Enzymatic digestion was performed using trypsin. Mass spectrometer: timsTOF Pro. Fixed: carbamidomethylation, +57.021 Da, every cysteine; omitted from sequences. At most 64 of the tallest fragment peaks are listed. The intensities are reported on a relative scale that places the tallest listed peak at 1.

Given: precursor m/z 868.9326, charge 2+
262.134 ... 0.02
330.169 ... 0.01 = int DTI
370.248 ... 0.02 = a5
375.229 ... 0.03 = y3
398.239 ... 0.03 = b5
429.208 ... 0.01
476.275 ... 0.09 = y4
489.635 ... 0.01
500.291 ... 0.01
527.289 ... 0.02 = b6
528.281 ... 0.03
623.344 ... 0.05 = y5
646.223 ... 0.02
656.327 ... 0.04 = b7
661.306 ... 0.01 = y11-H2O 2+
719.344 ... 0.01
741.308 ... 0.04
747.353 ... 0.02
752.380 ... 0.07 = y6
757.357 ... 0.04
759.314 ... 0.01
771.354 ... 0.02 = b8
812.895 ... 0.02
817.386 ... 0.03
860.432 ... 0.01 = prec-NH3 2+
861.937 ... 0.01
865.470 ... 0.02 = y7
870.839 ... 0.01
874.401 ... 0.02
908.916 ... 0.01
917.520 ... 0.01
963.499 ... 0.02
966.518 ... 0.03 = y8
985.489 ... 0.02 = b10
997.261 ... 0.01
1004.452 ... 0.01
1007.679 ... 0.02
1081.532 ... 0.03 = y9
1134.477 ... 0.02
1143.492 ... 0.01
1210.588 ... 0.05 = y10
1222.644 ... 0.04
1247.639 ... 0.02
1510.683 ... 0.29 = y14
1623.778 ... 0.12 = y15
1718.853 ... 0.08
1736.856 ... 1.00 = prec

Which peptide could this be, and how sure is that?
LLGGGEEDTIEFTIDK - 99%

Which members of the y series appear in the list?
y3, y4, y5, y6, y7, y8, y9, y10, y14 and y15.

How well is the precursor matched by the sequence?
The theoretical m/z is 868.9331, which gives an error of -0.6 ppm.

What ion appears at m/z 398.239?
m/z 398.239 = b5; the first 5 residues (LLGGG), charge 1+.